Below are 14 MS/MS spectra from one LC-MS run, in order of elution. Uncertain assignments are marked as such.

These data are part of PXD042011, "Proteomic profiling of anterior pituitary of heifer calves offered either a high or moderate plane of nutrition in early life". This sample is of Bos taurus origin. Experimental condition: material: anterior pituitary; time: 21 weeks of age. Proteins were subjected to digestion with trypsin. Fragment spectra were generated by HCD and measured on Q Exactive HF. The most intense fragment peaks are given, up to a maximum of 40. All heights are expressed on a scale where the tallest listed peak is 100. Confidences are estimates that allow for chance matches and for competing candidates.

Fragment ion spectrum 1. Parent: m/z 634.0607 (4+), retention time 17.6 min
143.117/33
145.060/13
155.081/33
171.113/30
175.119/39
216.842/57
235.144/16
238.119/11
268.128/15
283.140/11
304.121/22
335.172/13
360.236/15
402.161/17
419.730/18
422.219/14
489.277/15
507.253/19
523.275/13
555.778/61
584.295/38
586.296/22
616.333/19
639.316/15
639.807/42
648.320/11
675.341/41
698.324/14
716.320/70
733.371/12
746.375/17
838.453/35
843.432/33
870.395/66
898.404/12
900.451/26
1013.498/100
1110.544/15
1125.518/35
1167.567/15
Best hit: GDTGAKGEPGPTGIQGPP(ox)GPAGEEGKR (prob. 75%)
Measured neutral mass: 2532.214 Da
Labelled peaks: 143.117 = internal-GI-CO, 145.060 = a2+, 155.081 = internal-PG, 171.113 = internal-GI, 175.119 = y1+, 268.128 = internal-GPP(ox), 283.140 = internal-QGP, 360.236 = y3+, 402.161 = b5+, 422.219 = y8++, 489.277 = y4+, 507.253 = y10++, 555.778 = y11++, 584.295 = y12++, 639.316 = y13-H2O++, 639.807 = y13-NH3++, 648.320 = y13++, 675.341 = y6+, 716.320 = b8+, 733.371 = y15++, 746.375 = y7+, 843.432 = y8+, 870.395 = b10+, 900.451 = y9+, 1013.498 = y10+, 1110.544 = y11+, 1125.518 = b13+, 1167.567 = y12+

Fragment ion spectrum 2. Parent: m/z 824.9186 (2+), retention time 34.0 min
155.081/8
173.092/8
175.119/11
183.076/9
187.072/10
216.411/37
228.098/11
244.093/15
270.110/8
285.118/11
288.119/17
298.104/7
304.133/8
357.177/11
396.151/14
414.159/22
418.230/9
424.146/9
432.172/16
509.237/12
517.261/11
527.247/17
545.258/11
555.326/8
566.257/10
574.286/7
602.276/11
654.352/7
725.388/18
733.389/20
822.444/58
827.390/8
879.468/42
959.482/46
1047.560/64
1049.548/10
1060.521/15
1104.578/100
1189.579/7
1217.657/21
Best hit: GSTGEIGPAGPP(ox)GPP(ox)GLR (prob. 35%)
Measured neutral mass: 1647.823 Da
Labelled peaks: 155.081 = internal-GP, 175.119 = y1+, 187.072 = internal-GE, 228.098 = b3-H2O+, 270.110 = internal-TGE-H2O, 285.118 = b4-H2O+, 288.119 = internal-TGE, 357.177 = internal-GEIG, 414.159 = b5-H2O+, 432.172 = b5+, 517.261 = a6+, 527.247 = b6-H2O+, 545.258 = b6+, 555.326 = y5+, 574.286 = a7+, 602.276 = b7+, 725.388 = y7+, 822.444 = y8+, 827.390 = b10+, 879.468 = y9+, 1047.560 = y11+, 1104.578 = y12+, 1217.657 = y13+

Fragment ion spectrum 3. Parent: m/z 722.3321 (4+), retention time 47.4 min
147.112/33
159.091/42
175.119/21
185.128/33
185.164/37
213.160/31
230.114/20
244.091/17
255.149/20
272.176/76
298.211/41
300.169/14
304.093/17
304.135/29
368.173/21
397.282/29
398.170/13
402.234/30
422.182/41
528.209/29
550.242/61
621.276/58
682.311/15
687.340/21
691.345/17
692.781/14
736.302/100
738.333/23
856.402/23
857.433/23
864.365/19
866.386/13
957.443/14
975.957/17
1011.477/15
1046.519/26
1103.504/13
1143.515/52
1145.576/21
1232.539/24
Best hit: MVHC(cam)PIQTQVQRELDDAQDAQC(cam)SR via the M+1 peak (prob. 90%)
Theoretical neutral mass: 2884.3014 Da
Backbone bonds with an ion: 11 of 23
Measured neutral mass: 2885.299 Da (M+1 peak)
Labelled peaks: 175.119 = y1+, 368.173 = b3+, 422.182 = y3+, 528.209 = b4+, 550.242 = y4+, 621.276 = y5+, 736.302 = y6+, 738.333 = b6+, 864.365 = y7+, 866.386 = b7+, 975.957 = b16++, 1011.477 = b17++

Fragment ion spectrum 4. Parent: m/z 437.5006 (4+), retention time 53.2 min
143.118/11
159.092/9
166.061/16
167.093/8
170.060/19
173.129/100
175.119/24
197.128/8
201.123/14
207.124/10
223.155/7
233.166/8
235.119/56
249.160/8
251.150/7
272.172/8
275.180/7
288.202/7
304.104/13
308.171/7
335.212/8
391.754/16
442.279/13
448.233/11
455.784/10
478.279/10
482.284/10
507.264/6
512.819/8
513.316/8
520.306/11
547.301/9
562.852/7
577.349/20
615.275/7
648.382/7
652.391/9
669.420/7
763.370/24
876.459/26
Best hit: (cam)-LLHGVMEQLGIARPR (prob. 55%) or LLH(cam)GVMEQLGIARPR (prob. 15%)
Measured neutral mass: 1745.973 Da
Labelled peaks (top candidate): 143.118 = a1+, 175.119 = y1+, 272.172 = y2+, 308.171 = internal-LHG, 335.212 = y6++, 391.754 = y7++, 455.784 = y8++, 478.279 = b4+, 482.284 = y4-NH3+, 520.306 = y9++, 577.349 = b5+, 652.391 = y6-NH3+, 669.420 = y6+

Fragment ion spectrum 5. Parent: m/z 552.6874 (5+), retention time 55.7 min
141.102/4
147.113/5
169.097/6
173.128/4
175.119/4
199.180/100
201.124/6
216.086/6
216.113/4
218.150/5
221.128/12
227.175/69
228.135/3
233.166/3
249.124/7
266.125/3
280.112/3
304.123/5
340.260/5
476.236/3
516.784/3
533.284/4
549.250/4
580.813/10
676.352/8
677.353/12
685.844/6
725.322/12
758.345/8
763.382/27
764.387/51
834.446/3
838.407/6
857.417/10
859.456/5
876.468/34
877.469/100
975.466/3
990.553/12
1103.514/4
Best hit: IFHEALHLAQVEPAVGAHIGDSYQR via the M+1 peak (prob. 90%)
Theoretical neutral mass: 2757.3987 Da
Backbone bonds with an ion: 8 of 24
Measured neutral mass: 2758.401 Da (M+1 peak)
Labelled peaks: 175.119 = y1+, 233.166 = a2+, 516.784 = b9++, 580.813 = b10++, 685.844 = y13++, 725.322 = y6+, 838.407 = y7+, 975.466 = y8+, 1103.514 = y10+

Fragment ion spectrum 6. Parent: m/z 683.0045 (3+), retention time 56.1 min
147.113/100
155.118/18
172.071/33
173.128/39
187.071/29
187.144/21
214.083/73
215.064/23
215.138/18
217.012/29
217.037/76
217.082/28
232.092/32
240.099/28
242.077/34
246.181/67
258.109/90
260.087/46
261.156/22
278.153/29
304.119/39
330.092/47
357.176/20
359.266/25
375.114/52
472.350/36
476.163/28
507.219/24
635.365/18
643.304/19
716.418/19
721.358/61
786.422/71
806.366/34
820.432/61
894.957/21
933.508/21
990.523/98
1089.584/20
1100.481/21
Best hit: (cam)-SDDTPNRPYLDEDLLVK (prob. 75%)
Measured neutral mass: 2045.992 Da
Labelled peaks: 147.113 = y1+, 232.092 = a2+, 242.077 = b2-H2O+, 246.181 = y2+, 260.087 = b2+, 359.266 = y3+, 375.114 = b3+, 472.350 = y4+, 476.163 = b4+, 716.418 = y6+, 786.422 = y13++, 1089.584 = y9-H2O+

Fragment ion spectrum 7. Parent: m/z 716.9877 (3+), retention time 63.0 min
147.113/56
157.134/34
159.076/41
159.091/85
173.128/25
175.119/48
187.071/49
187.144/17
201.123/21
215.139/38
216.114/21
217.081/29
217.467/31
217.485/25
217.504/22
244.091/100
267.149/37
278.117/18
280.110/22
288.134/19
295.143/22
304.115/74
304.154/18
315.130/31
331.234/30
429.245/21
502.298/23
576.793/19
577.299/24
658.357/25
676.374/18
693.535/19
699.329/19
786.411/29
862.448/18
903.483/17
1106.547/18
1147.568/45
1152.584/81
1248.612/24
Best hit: DAGAC(cam)FSASEPDAMHVVLDR via the M+1 peak (prob. 90%)
Theoretical neutral mass: 2146.9412 Da
Backbone bonds with an ion: 6 of 19
Measured neutral mass: 2147.941 Da (M+1 peak)
Labelled peaks: 159.076 = a2+, 175.119 = y1+, 187.071 = b2+, 244.091 = b3+, 315.130 = b4+, 502.298 = y4+, 576.793 = y10++, 577.299 = y10++ isotope, 1152.584 = y10+

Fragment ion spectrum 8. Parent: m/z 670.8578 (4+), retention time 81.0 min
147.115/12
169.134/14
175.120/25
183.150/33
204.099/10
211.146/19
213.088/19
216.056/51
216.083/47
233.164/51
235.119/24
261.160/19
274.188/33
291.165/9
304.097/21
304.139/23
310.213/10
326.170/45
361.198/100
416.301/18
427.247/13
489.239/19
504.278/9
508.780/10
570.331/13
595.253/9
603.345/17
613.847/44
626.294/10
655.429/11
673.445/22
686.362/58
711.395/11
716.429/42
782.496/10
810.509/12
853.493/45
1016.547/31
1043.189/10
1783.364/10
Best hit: HPVLLLHPLGGWTKDDDVPLDWR via the M+1 peak (prob. 90%)
Theoretical neutral mass: 2678.3969 Da
Backbone bonds with an ion: 7 of 22
Measured neutral mass: 2679.402 Da (M+1 peak)
Labelled peaks: 175.120 = y1+, 235.119 = b2+, 310.213 = internal-PVL, 326.170 = internal-PLD, 361.198 = y2+, 655.429 = b6-H2O+, 673.445 = b6+, 686.362 = y5+, 711.395 = b13++, 810.509 = b7+

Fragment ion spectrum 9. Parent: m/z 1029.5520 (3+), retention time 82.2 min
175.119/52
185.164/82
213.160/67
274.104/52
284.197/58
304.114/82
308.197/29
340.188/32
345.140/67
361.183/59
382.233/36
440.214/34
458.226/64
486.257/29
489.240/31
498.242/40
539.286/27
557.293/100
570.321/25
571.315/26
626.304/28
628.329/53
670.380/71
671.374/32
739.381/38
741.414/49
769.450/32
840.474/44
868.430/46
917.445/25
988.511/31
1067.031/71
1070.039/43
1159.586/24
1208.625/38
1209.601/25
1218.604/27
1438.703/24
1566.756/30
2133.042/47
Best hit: LVSGEAIVAIPELNIQQTNNIELQHGER via the M+1 peak (prob. 99%)
Theoretical neutral mass: 3084.6204 Da
Backbone bonds with an ion: 16 of 27
Measured neutral mass: 3085.634 Da (M+1 peak)
Labelled peaks: 175.119 = y1+, 185.164 = a2+, 213.160 = b2+, 274.104 = internal-SGE, 284.197 = internal-AIV, 340.188 = internal-IPE, 345.140 = internal-SGEA, 361.183 = y3+, 486.257 = b5+, 498.242 = y4+, 539.286 = b6-H2O+, 557.293 = b6+, 626.304 = y5+, 670.380 = b7+, 739.381 = y6+, 769.450 = b8+, 840.474 = b9+, 868.430 = y7+, 1067.031 = y18++, 1208.625 = y21++, 1209.601 = y10+, 1438.703 = y12+, 1566.756 = y13+, 2133.042 = y18+

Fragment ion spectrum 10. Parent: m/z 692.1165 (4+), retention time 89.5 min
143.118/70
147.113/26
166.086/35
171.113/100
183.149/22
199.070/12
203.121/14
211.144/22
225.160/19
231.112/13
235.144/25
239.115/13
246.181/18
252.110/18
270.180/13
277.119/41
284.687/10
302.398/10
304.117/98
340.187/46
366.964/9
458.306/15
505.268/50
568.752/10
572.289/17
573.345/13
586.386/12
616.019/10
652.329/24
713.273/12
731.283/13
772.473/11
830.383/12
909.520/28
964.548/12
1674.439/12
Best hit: VAVYATHNPAGTSVQNMIHWLQVVK via the M+2 peak (prob. 90%)
Theoretical neutral mass: 2762.4326 Da
Backbone bonds with an ion: 7 of 24
Measured neutral mass: 2764.437 Da (M+2 peak)
Labelled peaks: 143.118 = a2+, 147.113 = y1+, 171.113 = b2+, 246.181 = y2+, 270.180 = b3+, 586.386 = y5+, 772.473 = y6+, 909.520 = y7+

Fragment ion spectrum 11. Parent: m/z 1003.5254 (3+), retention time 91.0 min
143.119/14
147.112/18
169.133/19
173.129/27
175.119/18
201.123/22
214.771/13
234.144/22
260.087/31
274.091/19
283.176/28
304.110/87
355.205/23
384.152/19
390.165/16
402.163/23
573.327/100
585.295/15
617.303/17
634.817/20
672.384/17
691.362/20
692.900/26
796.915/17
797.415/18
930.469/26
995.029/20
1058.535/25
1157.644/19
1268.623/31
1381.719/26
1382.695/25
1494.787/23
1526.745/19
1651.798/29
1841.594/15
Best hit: FVHEEIEREVIILDNLQEEVPEISK via the M+1 peak (prob. 90%)
Theoretical neutral mass: 3006.5550 Da
Backbone bonds with an ion: 10 of 24
Measured neutral mass: 3007.554 Da (M+1 peak)
Labelled peaks: 147.112 = y1+, 173.129 = internal-IS-CO, 201.123 = internal-IS, 234.144 = y2+, 573.327 = y5+, 585.295 = b9++, 634.817 = b10++, 672.384 = y6+, 691.362 = b11++, 930.469 = y8+, 1058.535 = y9+, 1268.623 = b10+, 1381.719 = b11+, 1382.695 = y12-H2O+, 1494.787 = b12+

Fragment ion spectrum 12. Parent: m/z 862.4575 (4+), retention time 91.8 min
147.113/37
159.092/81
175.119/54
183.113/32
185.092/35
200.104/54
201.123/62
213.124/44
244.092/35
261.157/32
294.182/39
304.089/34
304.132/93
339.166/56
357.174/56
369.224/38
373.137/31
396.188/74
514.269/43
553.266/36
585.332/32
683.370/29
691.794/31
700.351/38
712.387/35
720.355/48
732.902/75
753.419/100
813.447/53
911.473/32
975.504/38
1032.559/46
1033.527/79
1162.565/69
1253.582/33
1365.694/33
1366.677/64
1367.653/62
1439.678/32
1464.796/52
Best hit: QAAEGILKAEEEILEDQLPMQNLKPAPVQNK via the M+2 peak (prob. 90%)
Theoretical neutral mass: 3443.7970 Da
Backbone bonds with an ion: 8 of 30
Measured neutral mass: 3445.801 Da (M+2 peak)
Labelled peaks: 147.113 = y1+, 200.104 = b2+, 261.157 = y2+, 357.174 = internal-DQL, 373.137 = internal-EDQ, 553.266 = b6-NH3+, 585.332 = y5+, 683.370 = b7+, 732.902 = y13++, 753.419 = y7+, 975.504 = y17++, 1365.694 = b13-NH3+, 1464.796 = y13+

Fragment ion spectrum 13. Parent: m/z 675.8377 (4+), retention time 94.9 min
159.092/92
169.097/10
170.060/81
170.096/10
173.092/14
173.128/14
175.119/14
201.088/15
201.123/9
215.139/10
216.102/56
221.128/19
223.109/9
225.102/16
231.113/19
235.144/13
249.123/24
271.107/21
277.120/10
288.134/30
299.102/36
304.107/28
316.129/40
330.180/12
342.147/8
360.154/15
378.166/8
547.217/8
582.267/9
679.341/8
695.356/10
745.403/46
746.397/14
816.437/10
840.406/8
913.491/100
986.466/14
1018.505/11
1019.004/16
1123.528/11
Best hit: WEFTVPFHEALSGFHPAPLC(cam)SIR via the M+2 peak (prob. 90%)
Theoretical neutral mass: 2697.3162 Da
Backbone bonds with an ion: 6 of 22
Measured neutral mass: 2699.322 Da (M+2 peak)
Labelled peaks: 159.092 = imm W, 175.119 = y1+, 288.134 = a2+, 316.129 = b2+, 360.154 = internal-EFT-H2O, 378.166 = internal-EFT, 582.267 = internal-PFHEA, 695.356 = internal-PFHEAL, 745.403 = y6+, 816.437 = y7+, 913.491 = y8+, 1018.505 = y18++, 1019.004 = y18++ isotope

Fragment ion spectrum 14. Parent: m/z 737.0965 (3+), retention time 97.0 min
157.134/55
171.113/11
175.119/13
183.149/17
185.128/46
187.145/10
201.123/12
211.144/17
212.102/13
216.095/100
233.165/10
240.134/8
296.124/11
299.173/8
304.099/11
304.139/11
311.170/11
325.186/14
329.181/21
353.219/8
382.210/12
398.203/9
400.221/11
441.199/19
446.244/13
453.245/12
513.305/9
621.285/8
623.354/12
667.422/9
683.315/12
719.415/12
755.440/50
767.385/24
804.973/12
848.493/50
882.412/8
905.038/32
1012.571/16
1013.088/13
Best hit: ALSQLSVPLGQLREEVLSLR via the M+1 peak (prob. 90%)
Theoretical neutral mass: 2207.2638 Da
Backbone bonds with an ion: 6 of 19
Measured neutral mass: 2208.268 Da (M+1 peak)
Labelled peaks: 157.134 = a2+, 171.113 = internal-LG, 175.119 = y1+, 183.149 = internal-PL-CO, 185.128 = b2+, 201.123 = internal-LS, 211.144 = internal-PL, 299.173 = internal-LGQ, 311.170 = internal-LSQ-H2O, 329.181 = internal-LSQ, 382.210 = b4-H2O+, 400.221 = b4+, 513.305 = b5+, 755.440 = y13++, 804.973 = y14++, 848.493 = y15++, 905.038 = y16++, 1012.571 = y18++